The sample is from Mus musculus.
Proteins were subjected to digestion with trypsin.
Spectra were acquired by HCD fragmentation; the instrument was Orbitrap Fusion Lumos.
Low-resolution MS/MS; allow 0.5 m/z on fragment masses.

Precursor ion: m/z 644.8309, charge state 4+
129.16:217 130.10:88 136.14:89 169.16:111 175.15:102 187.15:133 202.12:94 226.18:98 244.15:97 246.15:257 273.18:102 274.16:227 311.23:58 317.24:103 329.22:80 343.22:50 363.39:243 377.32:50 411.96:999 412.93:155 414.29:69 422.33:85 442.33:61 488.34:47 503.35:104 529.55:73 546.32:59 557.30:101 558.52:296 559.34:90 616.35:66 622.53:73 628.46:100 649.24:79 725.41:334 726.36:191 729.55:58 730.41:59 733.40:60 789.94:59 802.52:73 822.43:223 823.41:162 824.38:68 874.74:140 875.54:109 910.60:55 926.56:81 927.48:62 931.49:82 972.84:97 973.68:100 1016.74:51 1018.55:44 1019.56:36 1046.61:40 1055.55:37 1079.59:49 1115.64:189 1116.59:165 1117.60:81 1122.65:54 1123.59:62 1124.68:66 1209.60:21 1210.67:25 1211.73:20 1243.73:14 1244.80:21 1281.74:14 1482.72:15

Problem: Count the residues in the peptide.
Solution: 25 amino acid residues.

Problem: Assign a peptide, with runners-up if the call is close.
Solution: SWSNASPVGNGYIKPPVPPASGTHR [0.99]

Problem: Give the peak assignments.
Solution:
immonium Y 136.14
y1 175.15
a2 246.15
b2 274.16
b6^2+ 317.24
b3-18 343.22
y7^2+ 363.39
y8^2+ 411.96
b5 546.32
y5 557.30
y11^2+ or y16-18^3+ 558.52
y12^2+ 622.53
y6 628.46
y7 725.41
y7 13C 726.36
b7 730.41
y8 822.43
y17^2+ 874.74
b18^2+ 926.56
y19^2+ 972.84
y10 1018.55
y10 13C 1019.56
y11 1115.64
y11 13C 1116.59
y12 1243.73

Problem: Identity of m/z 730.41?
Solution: m/z 730.41 is due to b7, that is, the first 7 residues (SWSNASP), charge 1+.

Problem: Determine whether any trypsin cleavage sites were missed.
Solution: Zero missed sites.

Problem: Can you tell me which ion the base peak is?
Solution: m/z 411.96 is identified as y8^2+, representing the last 8 residues (PPASGTHR), charge 2+.